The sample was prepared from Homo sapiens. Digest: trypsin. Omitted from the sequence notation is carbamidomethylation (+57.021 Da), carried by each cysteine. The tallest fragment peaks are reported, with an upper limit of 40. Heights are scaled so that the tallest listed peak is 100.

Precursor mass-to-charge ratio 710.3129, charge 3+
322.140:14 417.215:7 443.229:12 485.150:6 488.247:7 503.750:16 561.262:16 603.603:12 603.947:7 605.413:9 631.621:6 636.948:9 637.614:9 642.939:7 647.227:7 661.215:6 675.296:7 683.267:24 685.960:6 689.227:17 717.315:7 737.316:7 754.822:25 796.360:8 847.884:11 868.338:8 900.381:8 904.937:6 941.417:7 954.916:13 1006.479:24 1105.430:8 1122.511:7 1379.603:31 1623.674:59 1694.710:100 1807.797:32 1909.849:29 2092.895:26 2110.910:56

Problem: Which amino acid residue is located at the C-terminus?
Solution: R (arginine).

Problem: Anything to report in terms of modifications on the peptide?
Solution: Yes - phosphorylation on Y14.

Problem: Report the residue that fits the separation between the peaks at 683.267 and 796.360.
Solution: The observed gap, 113.093, agrees with the residue mass of leucine or isoleucine (L/I), 113.084.

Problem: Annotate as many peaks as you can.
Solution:
322.140	b3
417.215	b4-H2O
488.247	b5-H2O
503.750	y7++
561.262	y8++
636.948	y15+++
683.267	y4
754.822	y11++
796.360	y5
954.916	y15++
1006.479	y7
1105.430	b10-H2O
1379.603	y10
1623.674	y12
1694.710	y13
1807.797	y14

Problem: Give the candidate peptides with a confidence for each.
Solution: GYTLADEEEDPLIY(ph)QHR
Reliability: 0.99
Other candidates: nothing close